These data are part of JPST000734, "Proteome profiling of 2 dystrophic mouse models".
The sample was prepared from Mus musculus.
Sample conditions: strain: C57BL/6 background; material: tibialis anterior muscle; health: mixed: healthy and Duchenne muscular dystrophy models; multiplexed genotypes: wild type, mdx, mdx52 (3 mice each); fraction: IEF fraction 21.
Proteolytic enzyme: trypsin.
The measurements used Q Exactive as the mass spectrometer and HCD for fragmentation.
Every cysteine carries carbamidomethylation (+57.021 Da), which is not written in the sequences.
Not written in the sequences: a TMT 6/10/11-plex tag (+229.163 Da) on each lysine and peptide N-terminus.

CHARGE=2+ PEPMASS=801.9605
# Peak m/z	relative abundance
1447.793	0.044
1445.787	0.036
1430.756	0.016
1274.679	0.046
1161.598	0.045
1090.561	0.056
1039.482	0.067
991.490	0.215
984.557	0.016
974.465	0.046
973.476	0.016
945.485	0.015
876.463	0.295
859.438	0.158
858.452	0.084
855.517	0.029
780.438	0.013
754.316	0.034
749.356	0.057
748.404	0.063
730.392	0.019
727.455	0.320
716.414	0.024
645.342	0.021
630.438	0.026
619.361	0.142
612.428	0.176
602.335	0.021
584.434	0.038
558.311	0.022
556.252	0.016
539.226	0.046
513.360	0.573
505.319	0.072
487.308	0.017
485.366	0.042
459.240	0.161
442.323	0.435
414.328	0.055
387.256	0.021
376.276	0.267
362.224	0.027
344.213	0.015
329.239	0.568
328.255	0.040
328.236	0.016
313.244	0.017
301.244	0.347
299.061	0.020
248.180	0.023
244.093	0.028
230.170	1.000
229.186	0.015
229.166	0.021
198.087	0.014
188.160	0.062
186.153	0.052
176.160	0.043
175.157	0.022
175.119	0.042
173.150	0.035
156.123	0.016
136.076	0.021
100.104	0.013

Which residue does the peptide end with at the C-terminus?
K, that is, lysine.

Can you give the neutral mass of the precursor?
1601.906 Da, from (m/z − 1.00728) × 2.

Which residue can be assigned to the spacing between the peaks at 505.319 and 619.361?
The observed gap, 114.042, agrees with the residue mass of asparagine (N), 114.043.

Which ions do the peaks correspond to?
376.276 → y1 +K
505.319 → y2 +E
619.361 → y3 +N
748.404 → y4 +E
876.463 → y5 +Q
991.490 → y6 +N(deam)
1090.561 → y7 +V
1161.598 → y8 +A
1274.679 → y9 +L
329.239 → b1 +V
442.323 → b2 +L
513.360 → b3 +A
612.428 → b4 +V
727.455 → b5 +N(deam)
855.517 → b6 +Q
984.557 → b7 +E
487.308 → y2-H2O
602.335 → y3-NH3
730.392 → y4-H2O
858.452 → y5-H2O
859.438 → y5-NH3
973.476 → y6-H2O
974.465 → y6-NH3
301.244 → a1
414.328 → a2
485.366 → a3
584.434 → a4
244.093 → internal N(deam)Q
230.170 → intact tag

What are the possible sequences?
VLAVN(deam)QENEK
Conf.: high

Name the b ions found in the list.
b1, b2, b3, b4, b5, b6 and b7.

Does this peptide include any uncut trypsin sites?
None were missed.

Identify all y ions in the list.
y1, y2, y3, y4, y5, y6, y7, y8 and y9.

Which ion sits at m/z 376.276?
m/z 376.276 is identified as y1, representing the last residue (K), charge 1+.